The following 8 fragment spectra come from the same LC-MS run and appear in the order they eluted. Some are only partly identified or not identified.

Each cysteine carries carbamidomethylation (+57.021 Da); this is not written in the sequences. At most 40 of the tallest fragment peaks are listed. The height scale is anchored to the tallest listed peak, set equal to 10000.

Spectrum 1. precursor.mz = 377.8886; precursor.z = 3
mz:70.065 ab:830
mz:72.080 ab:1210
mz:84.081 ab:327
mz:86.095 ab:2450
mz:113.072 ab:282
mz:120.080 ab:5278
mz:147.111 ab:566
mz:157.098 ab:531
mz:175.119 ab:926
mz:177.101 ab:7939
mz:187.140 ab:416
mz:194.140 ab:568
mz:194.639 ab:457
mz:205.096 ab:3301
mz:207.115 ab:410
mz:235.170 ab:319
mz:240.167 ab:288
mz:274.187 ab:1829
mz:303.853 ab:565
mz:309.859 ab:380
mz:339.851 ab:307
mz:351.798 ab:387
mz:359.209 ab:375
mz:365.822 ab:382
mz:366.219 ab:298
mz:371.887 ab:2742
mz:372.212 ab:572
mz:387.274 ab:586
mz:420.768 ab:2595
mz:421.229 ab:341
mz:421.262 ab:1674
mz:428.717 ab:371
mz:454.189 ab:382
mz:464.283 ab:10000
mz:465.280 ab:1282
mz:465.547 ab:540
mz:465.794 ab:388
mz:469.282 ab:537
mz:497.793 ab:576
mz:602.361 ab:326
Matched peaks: {"175.119": "y1 +R", "274.187": "y2 +V", "387.274": "y3 +L", "194.140": "y3²⁺", "420.768": "y7²⁺", "464.283": "y8²⁺ +S", "309.859": "y8³⁺", "205.096": "b2 +GF", "421.229": "b8-NH3²⁺", "177.101": "a2", "371.887": "prec-H2O³⁺", "372.212": "prec-NH3³⁺", "70.065": "immonium P", "72.080": "immonium V", "86.095": "immonium L/I", "120.080": "immonium F"}
Shortlist:
1. GFSPK[+14.0157]DVLVR (confidence 0.70)
2. GFSPKD[+14.0157]VLVR (confidence 0.15)
The fragments leave the site open.
Measured neutral mass: 1130.644 Da

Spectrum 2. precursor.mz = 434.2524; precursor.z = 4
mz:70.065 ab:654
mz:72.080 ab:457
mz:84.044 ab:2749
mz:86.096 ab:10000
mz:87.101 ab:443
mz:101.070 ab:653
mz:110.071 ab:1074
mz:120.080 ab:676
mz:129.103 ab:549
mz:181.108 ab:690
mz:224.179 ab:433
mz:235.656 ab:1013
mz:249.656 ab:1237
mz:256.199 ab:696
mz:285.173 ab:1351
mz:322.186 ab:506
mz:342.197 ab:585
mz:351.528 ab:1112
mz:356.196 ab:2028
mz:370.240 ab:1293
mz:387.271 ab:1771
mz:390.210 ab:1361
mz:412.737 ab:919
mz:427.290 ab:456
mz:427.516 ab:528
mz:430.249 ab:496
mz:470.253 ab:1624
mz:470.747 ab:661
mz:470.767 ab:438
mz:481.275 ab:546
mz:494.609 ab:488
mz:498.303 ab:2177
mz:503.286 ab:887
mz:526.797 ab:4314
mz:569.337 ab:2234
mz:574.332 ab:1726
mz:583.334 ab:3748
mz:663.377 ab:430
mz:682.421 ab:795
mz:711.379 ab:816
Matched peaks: {"390.210": "y4", "503.286": "y5 +L", "574.332": "y6 +A", "711.379": "y7 +H", "356.196": "y7²⁺", "412.737": "y8²⁺ +L", "470.253": "y9²⁺ +D", "526.797": "y10²⁺ +L", "351.528": "y10³⁺", "583.334": "y11²⁺ +L", "256.199": "b2 +K[+14.0157]L", "370.240": "b3 +N", "498.303": "b4 +Q", "249.656": "b4²⁺", "569.337": "b5 +A", "285.173": "b5²⁺", "682.421": "b6 +L", "481.275": "b4-NH3", "322.186": "int(LHA)", "84.044": "immonium Q-NH3", "86.096": "immonium L/I", "101.070": "immonium Q", "110.071": "immonium H"}
Shortlist:
1. K[+14.0157]LNQALLDLHALGSAR (confidence 0.80)
Measured neutral mass: 1732.980 Da

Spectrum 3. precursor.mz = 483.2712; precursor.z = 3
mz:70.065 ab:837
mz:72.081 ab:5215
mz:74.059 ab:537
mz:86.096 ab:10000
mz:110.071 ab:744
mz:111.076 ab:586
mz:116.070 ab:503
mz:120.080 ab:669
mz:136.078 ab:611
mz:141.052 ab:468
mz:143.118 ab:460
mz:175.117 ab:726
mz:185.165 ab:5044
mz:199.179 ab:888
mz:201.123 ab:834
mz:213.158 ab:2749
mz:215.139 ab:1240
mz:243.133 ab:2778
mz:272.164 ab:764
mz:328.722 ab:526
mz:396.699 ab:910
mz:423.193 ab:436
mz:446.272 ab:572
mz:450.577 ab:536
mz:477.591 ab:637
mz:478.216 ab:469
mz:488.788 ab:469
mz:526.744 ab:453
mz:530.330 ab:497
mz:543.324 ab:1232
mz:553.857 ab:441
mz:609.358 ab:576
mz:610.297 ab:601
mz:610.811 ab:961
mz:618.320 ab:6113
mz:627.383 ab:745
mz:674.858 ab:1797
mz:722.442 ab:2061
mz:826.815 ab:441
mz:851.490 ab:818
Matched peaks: {"175.117": "y1 +R", "446.272": "y4 +TGI", "543.324": "y5 +P", "272.164": "y5²⁺", "618.320": "y12²⁺", "674.858": "y13²⁺ +L", "213.158": "b2 +VL", "185.165": "a2", "477.591": "prec-NH3³⁺", "201.123": "int(LS)", "70.065": "immonium P", "72.081": "immonium V", "74.059": "immonium T", "86.096": "immonium L/I"}
Shortlist:
1. VLSGDLGQLPTGIR, carrying a sodium ion in place of a proton (+21.982 Da) at an undetermined site (confidence 0.35)
Measured neutral mass: 1446.792 Da

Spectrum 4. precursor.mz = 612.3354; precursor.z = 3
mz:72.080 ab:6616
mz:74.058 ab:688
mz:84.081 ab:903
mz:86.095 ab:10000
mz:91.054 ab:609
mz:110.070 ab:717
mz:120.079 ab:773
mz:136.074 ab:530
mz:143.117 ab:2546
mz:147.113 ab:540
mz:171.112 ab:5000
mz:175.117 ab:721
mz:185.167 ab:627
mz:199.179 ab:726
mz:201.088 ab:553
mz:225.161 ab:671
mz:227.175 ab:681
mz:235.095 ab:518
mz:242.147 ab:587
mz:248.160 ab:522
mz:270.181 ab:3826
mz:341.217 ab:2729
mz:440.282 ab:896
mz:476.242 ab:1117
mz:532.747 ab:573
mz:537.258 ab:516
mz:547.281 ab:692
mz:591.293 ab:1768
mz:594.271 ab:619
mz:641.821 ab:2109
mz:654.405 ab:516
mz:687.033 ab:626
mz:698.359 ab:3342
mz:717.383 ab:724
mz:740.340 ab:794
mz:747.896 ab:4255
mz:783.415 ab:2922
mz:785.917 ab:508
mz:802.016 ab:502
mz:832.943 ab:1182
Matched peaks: nothing assigned
Shortlist: no reliable match
Measured neutral mass: 1833.984 Da

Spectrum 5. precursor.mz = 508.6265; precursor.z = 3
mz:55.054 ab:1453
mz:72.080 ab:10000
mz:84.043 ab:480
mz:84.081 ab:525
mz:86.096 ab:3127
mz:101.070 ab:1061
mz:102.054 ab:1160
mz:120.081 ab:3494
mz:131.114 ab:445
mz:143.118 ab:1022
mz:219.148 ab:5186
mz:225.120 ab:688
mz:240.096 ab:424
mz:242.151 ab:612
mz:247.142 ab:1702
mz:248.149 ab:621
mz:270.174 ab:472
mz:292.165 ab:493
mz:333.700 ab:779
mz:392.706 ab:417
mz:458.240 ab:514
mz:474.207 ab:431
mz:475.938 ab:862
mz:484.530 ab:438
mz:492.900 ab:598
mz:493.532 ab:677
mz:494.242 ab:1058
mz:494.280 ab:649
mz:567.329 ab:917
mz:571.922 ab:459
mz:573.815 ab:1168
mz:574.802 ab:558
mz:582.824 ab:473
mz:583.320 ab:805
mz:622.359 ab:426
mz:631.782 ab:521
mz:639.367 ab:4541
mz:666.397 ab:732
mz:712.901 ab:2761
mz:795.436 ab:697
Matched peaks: {"567.329": "y4", "666.397": "y5 +V", "333.700": "y5²⁺", "795.436": "y6 +E", "582.824": "y9²⁺ +QQL", "639.367": "y10²⁺ +L", "712.901": "y11²⁺ +F", "247.142": "b2 +VF", "143.118": "y1-H2O", "573.815": "y9-H2O²⁺", "219.148": "a2", "242.151": "int(LQ)", "72.080": "immonium V", "84.043": "immonium E-H2O", "84.081": "immonium K-NH3", "86.096": "immonium L/I", "101.070": "immonium Q", "102.054": "immonium E", "120.081": "immonium F"}
Shortlist:
1. VFLQQLEVFMKK[+14.0157] (confidence 0.45)
2. VFLQQLEVFMK[+14.0157]K (confidence 0.40)
The fragments leave the site open.
Protein match: Betaine--homocysteine S-methyltransferase 1 (BHMT, Q93088)
Protein's organism: Homo sapiens
Measured neutral mass: 1522.858 Da

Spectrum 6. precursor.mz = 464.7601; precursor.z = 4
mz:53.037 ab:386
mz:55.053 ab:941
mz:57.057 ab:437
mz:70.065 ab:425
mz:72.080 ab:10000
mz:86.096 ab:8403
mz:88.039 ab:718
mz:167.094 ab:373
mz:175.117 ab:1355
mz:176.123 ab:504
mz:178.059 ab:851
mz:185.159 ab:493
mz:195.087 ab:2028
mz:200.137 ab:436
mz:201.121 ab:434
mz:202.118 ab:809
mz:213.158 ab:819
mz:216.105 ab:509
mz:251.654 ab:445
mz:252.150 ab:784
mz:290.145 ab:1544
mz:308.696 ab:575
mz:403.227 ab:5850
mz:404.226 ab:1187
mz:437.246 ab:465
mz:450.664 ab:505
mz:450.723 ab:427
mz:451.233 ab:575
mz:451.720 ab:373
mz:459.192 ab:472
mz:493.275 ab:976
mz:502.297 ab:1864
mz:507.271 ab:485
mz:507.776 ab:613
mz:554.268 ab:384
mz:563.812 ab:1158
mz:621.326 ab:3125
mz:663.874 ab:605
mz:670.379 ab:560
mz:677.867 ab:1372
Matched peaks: {"175.117": "y1 +R", "290.145": "y2 +D", "403.227": "y3 +L", "202.118": "y3²⁺", "502.297": "y4 +V", "251.654": "y4²⁺", "195.087": "b2 +GH", "459.192": "b4 +YT", "450.723": "b8²⁺", "507.271": "b9²⁺ +I", "563.812": "b10²⁺ +I", "621.326": "b11²⁺ +D", "677.867": "b12²⁺ +L", "554.268": "b5-H2O", "167.094": "a2", "200.137": "int(GK[+14.0157])", "213.158": "int(LV)", "72.080": "immonium V", "86.096": "immonium L/I", "88.039": "immonium D", "507.776": "b9²⁺ isotope"}
Shortlist:
1. GHYTIGK[+14.0157]EIIDLVLDR (confidence 0.70)
2. GHYTIGKE[+14.0157]IIDLVLDR (confidence 0.15)
The fragments leave the site open.
Measured neutral mass: 1855.011 Da

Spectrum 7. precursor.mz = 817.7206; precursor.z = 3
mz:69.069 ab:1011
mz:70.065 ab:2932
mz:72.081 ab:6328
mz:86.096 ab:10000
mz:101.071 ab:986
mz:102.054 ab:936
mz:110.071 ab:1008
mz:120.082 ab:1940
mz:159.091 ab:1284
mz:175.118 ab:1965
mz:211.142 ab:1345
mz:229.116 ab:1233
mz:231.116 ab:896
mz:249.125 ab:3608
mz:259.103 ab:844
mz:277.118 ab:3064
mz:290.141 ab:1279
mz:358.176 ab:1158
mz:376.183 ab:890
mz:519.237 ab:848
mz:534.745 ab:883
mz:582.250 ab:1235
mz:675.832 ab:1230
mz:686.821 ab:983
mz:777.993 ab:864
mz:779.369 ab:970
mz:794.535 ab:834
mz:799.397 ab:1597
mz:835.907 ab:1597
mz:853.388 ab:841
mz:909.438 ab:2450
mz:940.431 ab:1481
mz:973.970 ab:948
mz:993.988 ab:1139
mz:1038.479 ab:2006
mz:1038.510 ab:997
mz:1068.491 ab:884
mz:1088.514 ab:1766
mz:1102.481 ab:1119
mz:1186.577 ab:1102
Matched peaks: nothing assigned
Shortlist: unknown
Measured neutral mass: 2450.140 Da

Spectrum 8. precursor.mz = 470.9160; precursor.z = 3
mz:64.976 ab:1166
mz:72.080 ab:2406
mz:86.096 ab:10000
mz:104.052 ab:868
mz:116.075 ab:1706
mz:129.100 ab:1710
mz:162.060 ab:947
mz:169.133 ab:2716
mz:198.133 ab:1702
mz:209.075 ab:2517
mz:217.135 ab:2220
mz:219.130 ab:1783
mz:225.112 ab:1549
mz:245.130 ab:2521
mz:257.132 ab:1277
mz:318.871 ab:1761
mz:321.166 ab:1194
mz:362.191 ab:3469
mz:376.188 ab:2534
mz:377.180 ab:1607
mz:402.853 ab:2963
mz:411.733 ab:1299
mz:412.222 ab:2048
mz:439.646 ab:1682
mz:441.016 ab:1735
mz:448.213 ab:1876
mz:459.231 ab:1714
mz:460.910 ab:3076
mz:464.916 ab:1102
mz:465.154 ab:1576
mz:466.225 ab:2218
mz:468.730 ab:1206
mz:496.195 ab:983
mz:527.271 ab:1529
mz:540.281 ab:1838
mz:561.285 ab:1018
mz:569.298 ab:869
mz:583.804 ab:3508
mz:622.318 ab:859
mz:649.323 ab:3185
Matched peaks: {"448.213": "y4", "583.804": "y10²⁺", "649.323": "y11²⁺ +M", "245.130": "b2 +LM", "217.135": "a2", "72.080": "immonium V", "86.096": "immonium L/I", "104.052": "immonium M"}
Shortlist:
1. LMLLLEVISGER, carrying a calcium ion in place of two protons (+37.947 Da) at an undetermined site (confidence 0.40)
Measured neutral mass: 1409.726 Da

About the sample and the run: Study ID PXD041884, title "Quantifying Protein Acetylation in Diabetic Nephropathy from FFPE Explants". The material is from Homo sapiens. Experimental condition: material: kidney explant tissue (formalin-fixed paraffin-embedded); clinical group: diabetic kidney disease. The digest was prepared with trypsin. The instrument in this experiment was 6550 iFunnel Q-TOF LC/MS; ions were fragmented by CID.